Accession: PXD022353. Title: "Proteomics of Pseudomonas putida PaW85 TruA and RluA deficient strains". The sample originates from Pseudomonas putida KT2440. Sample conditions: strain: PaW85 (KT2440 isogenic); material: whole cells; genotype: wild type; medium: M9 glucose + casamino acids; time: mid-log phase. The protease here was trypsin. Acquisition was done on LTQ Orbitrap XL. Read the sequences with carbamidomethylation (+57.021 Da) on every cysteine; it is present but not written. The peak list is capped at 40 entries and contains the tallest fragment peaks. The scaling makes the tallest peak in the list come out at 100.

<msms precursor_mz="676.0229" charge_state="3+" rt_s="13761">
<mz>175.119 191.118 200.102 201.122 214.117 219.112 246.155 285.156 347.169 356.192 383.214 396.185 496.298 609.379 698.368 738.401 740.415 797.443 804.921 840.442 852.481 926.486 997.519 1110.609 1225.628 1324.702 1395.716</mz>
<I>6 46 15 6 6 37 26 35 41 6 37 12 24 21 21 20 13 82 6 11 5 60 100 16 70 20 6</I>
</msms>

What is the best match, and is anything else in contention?
FAQAGGVAVDIAEGMLLHAR - 0.99

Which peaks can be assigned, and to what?
175.12  y1
191.12  a2
200.10  internal AQ
214.12  internal GGV
219.11  b2
246.16  y2
285.16  internal AGGV
347.17  b3
383.21  y3
496.30  y4
609.38  y5
698.37  y13 2+
740.42  y6
797.44  y7
804.92  y16 2+
840.44  y17 2+
926.49  y8
997.52  y9
1110.61  y10
1225.63  y11
1324.70  y12
1395.72  y13

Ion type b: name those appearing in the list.
b2 and b3.

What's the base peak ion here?
m/z 997.519 is identified as y9, representing the last 9 residues (AEGMLLHAR), charge 1+.